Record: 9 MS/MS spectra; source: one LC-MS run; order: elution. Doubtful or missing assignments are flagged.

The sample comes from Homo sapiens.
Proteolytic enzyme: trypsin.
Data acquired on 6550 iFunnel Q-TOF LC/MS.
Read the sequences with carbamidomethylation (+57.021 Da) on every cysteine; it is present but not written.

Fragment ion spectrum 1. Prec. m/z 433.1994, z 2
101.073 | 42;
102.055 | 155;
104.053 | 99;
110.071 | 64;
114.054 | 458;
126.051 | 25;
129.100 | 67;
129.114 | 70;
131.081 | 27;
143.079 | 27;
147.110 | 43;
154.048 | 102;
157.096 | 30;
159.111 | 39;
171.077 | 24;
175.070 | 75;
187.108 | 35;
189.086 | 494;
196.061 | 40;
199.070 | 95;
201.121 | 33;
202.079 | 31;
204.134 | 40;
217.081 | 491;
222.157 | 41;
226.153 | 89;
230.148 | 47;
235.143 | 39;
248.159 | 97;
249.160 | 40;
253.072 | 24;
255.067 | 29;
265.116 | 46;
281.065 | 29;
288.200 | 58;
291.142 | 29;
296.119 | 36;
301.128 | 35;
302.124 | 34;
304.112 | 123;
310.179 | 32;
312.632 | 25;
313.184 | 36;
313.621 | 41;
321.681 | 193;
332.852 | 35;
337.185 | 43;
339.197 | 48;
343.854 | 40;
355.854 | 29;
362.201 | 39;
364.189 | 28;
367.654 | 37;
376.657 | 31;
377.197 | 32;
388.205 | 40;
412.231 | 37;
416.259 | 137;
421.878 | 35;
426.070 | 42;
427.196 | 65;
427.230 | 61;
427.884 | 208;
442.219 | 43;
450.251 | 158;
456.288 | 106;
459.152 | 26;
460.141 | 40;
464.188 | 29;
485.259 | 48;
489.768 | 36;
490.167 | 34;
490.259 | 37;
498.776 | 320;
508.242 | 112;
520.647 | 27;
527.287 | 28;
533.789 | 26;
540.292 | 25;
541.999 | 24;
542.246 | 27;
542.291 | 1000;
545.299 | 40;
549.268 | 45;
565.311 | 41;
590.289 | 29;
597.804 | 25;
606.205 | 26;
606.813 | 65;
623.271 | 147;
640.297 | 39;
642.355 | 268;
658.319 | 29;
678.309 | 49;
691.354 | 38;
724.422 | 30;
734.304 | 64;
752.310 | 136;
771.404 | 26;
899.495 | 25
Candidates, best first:
- TSSGGGGGTGK (speculative, 35%)
- other (fair, 65%)
What each peak is: y1+ +K 147.110, y2+ +G 204.134, y4+ +GT 362.201, y8+ 590.289, b2+ +TS 189.086, y1-H2O+ 129.100, y2-NH3+ 187.108, b2-H2O+ 171.077
Probably mixed in: SESPKEPEQLR [z=3] - b2+ 217.081, y2+ 288.200, b3+ 304.112, y3+ 416.259, y4+ 545.299, y5+ 642.355, y7+ 899.495

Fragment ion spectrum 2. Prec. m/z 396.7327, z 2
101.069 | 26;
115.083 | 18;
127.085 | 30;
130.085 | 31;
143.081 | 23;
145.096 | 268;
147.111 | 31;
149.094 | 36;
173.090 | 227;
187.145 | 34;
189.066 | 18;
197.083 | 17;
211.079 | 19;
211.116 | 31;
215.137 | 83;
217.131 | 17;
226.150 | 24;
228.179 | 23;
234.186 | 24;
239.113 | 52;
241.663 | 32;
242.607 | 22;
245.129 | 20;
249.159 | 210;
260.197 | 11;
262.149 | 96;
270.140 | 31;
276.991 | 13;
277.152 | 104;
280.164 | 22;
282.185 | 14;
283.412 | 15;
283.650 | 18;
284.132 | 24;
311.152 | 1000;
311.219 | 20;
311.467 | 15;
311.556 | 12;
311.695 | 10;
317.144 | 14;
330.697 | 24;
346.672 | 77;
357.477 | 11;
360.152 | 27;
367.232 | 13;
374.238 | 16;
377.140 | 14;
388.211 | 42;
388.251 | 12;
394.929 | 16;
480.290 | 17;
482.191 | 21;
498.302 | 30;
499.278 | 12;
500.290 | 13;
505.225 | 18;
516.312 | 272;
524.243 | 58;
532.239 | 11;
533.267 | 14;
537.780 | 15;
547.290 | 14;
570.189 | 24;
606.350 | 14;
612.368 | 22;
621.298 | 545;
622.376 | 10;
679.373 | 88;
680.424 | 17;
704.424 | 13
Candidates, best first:
- LYGAQIK (fair, 75%)
- other (speculative, 25%)
What each peak is: y1+ +K 147.111, y2+ +I 260.197, y3+ +Q 388.251, y5+ +GA 516.312, y6+ +Y 679.373, b2+ +LY 277.152, b5+ +GAQ 533.267, y1-NH3+ 130.085, y5-NH3+ 499.278, a2+ 249.159, p-NH3++ 388.211, imm Q 101.069
Probably mixed in: TAPFDSR [z=2] - b2+ 173.090, y2+ 262.149, b3+ 270.140, y4+ 524.243, b5+ 532.239, y5+ 621.298

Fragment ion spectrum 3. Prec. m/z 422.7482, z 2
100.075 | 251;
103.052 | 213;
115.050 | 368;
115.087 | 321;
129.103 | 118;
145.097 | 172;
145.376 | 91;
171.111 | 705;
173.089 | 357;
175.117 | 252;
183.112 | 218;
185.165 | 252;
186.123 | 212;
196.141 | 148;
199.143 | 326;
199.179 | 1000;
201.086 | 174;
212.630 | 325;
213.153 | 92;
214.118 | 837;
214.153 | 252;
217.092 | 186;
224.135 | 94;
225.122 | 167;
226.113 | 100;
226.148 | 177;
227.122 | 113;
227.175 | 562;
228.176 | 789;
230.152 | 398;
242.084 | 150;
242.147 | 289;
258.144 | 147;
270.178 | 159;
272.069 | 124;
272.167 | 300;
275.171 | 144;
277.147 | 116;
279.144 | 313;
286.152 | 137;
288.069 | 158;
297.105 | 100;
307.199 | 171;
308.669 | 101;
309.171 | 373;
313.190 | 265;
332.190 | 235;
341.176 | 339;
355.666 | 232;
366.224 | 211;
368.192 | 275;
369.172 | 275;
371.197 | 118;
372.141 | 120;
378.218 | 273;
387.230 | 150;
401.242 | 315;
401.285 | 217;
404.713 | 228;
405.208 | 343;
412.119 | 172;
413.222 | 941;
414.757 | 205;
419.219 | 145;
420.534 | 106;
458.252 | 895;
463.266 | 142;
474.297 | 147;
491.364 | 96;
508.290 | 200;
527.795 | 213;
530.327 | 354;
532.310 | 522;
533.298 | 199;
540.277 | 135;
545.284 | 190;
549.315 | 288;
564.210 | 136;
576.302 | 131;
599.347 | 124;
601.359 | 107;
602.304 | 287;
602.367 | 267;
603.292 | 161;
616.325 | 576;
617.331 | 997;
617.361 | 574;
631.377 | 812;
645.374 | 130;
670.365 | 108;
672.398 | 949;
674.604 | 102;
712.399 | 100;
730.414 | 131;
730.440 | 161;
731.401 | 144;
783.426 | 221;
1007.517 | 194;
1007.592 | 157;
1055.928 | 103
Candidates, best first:
- NVTELLR (fair, 75%)
- NVTEILR (speculative, 10%)
- other (speculative, 15%)
Leucine and isoleucine cannot be told apart here.
What each peak is (first sequence): y1+ +R 175.117, y3+ +LL 401.285, y4+ +E 530.327, y5+ +T 631.377, y6+ +V 730.440, b2+ +NV 214.118, b6+ 670.365, a2+ 186.123

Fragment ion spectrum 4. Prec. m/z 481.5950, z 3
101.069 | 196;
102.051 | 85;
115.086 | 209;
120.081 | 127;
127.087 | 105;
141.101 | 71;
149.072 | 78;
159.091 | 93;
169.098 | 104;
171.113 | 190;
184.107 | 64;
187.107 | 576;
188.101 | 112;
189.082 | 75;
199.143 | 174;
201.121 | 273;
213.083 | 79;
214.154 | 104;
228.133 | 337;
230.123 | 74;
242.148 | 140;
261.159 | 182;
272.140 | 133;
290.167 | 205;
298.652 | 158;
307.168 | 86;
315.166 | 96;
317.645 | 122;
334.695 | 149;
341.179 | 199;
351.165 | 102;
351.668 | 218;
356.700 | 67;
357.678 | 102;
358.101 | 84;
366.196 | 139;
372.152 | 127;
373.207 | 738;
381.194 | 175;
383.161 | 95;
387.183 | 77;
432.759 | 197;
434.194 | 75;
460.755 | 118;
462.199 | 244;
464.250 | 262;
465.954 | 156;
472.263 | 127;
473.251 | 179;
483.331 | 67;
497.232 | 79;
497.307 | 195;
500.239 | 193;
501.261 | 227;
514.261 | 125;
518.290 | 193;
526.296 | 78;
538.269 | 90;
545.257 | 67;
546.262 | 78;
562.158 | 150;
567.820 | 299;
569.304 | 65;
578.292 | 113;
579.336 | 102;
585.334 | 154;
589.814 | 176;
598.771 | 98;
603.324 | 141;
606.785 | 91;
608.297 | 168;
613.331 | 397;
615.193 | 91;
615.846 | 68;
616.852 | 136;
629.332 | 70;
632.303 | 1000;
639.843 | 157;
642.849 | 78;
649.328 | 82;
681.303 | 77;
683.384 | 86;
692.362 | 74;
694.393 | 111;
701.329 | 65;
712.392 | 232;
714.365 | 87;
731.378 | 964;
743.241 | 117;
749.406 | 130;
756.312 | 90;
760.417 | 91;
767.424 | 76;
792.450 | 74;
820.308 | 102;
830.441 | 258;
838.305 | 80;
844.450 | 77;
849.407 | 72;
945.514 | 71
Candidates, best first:
- VSQGQLVVMQPEK (firm, 99%)
Formula: C62H107N17O20S | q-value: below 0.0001
What each peak is: y3+ +PEK 373.207, y4+ +Q 501.261, y5+ +M 632.303, y6+ +V 731.378, y6++ 366.196, y7+ +V 830.441, y8++ +L 472.263, b2+ +VS 187.107, b3+ +Q 315.166, b5+ +GQ 500.239, b6+ +L 613.331, b7+ +V 712.392, y6-NH3++ 357.678, b2-H2O+ 169.098, b7-H2O+ 694.393, a6+ 585.334, imm Q 101.069

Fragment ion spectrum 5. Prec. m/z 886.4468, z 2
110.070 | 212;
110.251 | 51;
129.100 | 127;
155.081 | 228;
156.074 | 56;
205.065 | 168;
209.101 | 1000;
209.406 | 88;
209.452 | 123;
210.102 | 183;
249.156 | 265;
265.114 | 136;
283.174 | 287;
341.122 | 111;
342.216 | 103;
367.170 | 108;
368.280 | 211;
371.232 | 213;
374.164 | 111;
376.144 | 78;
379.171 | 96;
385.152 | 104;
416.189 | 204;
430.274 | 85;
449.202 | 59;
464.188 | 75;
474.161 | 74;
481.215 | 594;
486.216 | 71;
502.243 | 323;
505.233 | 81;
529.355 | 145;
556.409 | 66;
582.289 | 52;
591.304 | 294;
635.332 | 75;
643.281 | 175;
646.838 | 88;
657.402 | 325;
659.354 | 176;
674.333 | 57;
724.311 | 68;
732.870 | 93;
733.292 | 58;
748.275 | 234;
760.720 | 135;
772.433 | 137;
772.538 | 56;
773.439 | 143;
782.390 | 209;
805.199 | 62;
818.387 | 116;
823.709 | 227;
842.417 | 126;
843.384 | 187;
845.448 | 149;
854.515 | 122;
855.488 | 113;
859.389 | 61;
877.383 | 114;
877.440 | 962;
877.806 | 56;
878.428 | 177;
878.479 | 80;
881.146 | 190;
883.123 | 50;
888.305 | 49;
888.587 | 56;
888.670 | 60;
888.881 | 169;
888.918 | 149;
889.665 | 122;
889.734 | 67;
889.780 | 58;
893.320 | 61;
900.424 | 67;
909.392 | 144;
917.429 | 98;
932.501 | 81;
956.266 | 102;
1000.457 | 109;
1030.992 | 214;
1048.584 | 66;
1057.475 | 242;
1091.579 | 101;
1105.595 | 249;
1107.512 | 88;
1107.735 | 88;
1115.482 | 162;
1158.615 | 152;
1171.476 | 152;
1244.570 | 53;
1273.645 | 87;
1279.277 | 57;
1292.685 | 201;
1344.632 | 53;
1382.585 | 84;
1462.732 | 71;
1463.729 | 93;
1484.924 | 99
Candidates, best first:
- HATGNWGYLDQVAALR (firm, 99%)
Formula: C79H118N24O23 | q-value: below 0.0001
What each peak is: y4+ 430.274, y6+ +QV 657.402, y7+ +D 772.433, y9+ +YL 1048.584, y10+ +G 1105.595, y13+ +GNW 1462.732, y14++ +T 782.390, b2+ +HA 209.101, b4+ +TG 367.170, b5+ +N 481.215, b7+ +WG 724.311, b9+ +YL 1000.457, b10+ +D 1115.482, y3-NH3+ 342.216, y11-H2O+ 1273.645, b5-NH3+ 464.188, p-H2O++ 877.440, internal GYLD 449.202, imm H 110.070, b2+ isotope 210.102, y13+ isotope 1463.729

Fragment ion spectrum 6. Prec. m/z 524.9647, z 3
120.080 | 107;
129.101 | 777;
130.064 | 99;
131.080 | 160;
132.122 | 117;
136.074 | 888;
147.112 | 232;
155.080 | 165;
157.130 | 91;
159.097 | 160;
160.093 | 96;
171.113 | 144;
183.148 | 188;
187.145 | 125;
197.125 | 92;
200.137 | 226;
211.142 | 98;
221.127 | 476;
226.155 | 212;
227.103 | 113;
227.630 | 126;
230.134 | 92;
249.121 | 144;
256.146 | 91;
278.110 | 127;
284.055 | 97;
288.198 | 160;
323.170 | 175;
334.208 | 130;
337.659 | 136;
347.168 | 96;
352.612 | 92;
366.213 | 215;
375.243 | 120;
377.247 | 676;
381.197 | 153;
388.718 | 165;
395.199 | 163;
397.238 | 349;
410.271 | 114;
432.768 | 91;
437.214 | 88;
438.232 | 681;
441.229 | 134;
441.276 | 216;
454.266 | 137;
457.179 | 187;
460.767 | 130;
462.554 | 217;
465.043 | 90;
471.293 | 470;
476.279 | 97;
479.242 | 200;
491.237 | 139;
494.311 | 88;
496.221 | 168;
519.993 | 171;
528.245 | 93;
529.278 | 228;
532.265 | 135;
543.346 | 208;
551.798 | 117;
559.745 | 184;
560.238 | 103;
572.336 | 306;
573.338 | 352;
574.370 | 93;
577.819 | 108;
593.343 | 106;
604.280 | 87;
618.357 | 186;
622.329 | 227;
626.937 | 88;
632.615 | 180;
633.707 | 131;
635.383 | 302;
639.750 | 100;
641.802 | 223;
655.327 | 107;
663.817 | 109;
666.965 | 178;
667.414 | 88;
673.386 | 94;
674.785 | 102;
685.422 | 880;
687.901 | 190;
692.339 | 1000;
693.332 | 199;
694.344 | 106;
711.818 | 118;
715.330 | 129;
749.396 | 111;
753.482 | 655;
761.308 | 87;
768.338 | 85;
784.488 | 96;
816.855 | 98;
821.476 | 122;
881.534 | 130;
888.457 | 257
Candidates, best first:
- FPGINYPVLTPNLK (firm, 99%)
Formula: C76H117N17O19 | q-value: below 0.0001
What each peak is: y1+ +K 147.112, y4+ +PNL 471.293, y5+ +T 572.336, y6+ +L 685.422, y7+ +V 784.488, y8+ +P 881.534, y8++ 441.276, b5+ 529.278, b6+ +Y 692.339, b8+ +PV 888.457, y1-H2O+ 129.101, y4-NH3+ 454.266, y6-H2O+ 667.414, y6-H2O++ 334.208, y8-NH3++ 432.768, imm F 120.080, imm Y 136.074

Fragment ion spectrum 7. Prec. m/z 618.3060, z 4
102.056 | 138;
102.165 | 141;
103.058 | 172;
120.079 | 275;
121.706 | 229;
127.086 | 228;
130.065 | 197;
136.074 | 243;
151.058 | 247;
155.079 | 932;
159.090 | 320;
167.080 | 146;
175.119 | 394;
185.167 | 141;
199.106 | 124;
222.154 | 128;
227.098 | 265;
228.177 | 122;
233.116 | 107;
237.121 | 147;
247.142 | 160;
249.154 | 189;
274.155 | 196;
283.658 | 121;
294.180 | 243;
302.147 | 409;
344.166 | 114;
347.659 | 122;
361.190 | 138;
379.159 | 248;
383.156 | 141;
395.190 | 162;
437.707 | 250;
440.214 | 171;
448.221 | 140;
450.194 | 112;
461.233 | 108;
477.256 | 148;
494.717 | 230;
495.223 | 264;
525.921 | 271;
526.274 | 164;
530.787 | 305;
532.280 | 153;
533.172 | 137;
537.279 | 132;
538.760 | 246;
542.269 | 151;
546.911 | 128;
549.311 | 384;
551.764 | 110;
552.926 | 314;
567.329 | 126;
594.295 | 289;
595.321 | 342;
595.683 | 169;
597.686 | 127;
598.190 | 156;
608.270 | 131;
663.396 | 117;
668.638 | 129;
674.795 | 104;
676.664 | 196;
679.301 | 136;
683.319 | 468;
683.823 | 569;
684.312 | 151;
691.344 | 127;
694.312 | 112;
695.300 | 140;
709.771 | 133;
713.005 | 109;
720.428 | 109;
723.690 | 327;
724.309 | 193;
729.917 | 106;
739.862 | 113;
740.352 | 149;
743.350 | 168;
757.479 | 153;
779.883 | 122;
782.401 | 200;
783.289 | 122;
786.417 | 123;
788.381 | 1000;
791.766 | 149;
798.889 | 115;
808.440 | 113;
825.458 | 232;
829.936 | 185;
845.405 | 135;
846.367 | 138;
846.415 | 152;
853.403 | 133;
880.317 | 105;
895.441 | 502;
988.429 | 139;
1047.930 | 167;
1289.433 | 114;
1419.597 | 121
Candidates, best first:
- GPFPPVWNPITYLDHNNFWR (firm, 99%)
Formula: C120H160N30O28 | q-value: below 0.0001
What each peak is: y1+ +R 175.119, y2+ +W 361.190, y7+ 988.429, y7++ 494.717, y10++ +TYL 683.319, y11++ +I 739.862, y12++ +P 788.381, y12+++ 525.921, y13++ +N 845.405, y16+++ +PVW 691.344, y17+++ +P 723.690, b2+ +GP 155.079, b3+ +F 302.147, b6+ +PPV 595.321, b8+ +WN 895.441, y2-NH3+ 344.166, y8-H2O++ 542.269, y10-NH3++ 674.795, y12-NH3++ 779.883, a2+ 127.086, a3+ 274.155, a6+ 567.329, internal PPV 294.180, imm F 120.079, imm Y 136.074, imm W 159.090, y7++ isotope 495.223, y10++ isotope 683.823

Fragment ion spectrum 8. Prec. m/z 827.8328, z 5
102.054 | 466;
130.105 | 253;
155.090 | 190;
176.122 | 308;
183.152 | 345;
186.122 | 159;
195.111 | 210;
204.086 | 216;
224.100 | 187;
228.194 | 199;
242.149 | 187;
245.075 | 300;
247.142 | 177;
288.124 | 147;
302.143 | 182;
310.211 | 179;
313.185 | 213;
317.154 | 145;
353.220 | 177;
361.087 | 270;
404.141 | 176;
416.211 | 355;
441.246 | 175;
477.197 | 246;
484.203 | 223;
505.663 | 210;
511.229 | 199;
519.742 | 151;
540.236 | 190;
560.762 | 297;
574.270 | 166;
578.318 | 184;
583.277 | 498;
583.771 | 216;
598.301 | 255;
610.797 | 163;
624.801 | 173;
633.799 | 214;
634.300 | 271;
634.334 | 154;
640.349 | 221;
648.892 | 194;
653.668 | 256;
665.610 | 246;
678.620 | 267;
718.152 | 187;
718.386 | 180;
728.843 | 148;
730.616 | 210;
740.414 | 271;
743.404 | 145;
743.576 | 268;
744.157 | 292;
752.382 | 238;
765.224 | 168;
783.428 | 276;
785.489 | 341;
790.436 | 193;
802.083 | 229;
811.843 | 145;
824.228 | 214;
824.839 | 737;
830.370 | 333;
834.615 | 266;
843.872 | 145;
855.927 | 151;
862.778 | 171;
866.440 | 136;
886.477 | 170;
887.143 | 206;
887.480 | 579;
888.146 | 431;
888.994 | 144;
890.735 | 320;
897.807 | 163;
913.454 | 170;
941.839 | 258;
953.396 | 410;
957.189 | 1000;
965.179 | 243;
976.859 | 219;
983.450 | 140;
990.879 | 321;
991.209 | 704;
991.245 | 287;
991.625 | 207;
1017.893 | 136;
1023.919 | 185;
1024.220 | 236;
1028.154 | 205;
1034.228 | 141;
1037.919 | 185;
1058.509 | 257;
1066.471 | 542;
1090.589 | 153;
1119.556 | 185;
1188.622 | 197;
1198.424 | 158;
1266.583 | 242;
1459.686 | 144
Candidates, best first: none found

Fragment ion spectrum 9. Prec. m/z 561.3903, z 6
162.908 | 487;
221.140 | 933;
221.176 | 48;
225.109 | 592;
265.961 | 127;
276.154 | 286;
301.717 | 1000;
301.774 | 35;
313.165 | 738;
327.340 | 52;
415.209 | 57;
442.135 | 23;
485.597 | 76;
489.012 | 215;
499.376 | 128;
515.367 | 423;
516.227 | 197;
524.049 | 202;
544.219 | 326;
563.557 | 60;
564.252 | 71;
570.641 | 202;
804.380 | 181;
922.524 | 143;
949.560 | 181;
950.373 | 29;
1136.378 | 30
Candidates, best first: unknown